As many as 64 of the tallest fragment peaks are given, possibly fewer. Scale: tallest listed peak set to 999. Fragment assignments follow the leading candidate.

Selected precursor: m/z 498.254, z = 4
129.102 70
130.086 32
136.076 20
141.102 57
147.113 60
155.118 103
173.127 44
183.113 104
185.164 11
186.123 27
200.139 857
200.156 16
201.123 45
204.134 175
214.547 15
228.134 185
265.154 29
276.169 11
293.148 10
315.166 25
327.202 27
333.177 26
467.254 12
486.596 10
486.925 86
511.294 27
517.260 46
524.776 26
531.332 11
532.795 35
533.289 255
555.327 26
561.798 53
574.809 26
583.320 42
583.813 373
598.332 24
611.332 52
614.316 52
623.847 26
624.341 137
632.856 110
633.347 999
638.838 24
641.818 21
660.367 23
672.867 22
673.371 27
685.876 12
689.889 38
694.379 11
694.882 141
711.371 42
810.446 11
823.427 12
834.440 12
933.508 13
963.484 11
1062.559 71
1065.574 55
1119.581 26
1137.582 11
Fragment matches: 147.113: y1 | 660.367: y5 | 823.427: y6 | 641.818: y11++ | 129.102: y1-H2O | 130.086: y1-NH3 | 524.776: y9-H2O++ | 136.076: imm Y
Candidate: KHEAIETDTAAYEERVK (confidence 90%)
Modifications: none
Chemical formula: C85H136N24O31
Calculated mass: 1988.9803 Da
Cleavages seen: 4 of 16
Observed mass: 1988.987 Da
Order taken from the database: K1-E6, T7-A11, E13-V16

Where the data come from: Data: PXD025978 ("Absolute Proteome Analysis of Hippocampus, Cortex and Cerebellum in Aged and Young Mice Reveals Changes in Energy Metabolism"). This one is from Mus musculus. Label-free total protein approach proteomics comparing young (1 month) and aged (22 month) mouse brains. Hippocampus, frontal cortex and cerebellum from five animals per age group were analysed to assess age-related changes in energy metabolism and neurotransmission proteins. Recorded for this sample: strain: C57BL/10J; extract: SDS lysate, MED FASP LysC and trypsin digest. Proteins were digested with trypsin. Recorded with HCD fragmentation (instrument: Q Exactive HF).